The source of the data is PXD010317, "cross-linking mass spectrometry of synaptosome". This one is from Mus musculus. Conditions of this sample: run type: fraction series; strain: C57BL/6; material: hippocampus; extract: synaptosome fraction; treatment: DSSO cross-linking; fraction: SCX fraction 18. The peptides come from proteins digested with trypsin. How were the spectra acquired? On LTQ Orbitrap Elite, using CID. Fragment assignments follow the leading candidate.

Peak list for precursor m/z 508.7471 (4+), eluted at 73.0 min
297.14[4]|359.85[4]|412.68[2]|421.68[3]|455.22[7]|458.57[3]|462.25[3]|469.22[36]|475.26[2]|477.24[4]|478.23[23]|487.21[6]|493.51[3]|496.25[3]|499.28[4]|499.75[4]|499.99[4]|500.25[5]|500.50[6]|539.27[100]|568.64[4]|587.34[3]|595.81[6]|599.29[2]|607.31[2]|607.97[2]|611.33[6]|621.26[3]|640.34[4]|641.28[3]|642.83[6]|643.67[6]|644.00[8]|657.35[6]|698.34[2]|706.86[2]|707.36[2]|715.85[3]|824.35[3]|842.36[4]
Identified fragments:
- y10 2+, 539.27
- y10 3+, 359.85
- y11 2+, 595.81
- b4, 487.21
- b6, 641.28
- b9, 842.36
- b9 2+, 421.68
- b10 2+, 478.23
- y15-H2O 2+, 715.85
- b9-H2O, 824.35
- b9-H2O 2+, 412.68
- b10-H2O 2+, 469.22
Best hit: HMAFPGGGSIPPEGNTTPHK, toss-up
Measured neutral mass: 2030.959 Da